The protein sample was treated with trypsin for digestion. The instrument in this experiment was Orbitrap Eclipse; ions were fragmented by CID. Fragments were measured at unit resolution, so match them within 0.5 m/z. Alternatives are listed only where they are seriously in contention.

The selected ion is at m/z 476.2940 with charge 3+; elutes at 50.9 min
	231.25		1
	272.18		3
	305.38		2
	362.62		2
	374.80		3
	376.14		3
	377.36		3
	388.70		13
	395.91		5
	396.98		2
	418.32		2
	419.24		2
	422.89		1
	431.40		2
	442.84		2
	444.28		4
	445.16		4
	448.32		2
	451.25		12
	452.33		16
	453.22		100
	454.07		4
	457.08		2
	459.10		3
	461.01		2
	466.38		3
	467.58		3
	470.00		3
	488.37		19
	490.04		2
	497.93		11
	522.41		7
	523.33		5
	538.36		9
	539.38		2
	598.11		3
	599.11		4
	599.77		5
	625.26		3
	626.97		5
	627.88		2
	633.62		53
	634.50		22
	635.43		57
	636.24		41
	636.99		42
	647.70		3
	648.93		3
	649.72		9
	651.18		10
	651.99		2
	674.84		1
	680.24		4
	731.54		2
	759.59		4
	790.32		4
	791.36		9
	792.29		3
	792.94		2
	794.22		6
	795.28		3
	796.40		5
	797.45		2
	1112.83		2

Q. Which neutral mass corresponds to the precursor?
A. Taking the proton mass 1.00728 off the m/z and then multiplying by 3 gives 1425.860 Da.

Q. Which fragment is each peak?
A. {"y5^2": 453.22, "y3": 635.43, "y6^2": 488.37, "b1": 452.33, "y1": 451.25, "y4": 791.36, "y2": 538.36, "y2 13C": 539.38}

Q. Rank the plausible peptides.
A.
1) [TMTpro]-M[Oxidation]ALRPSK[TMTpro] 99%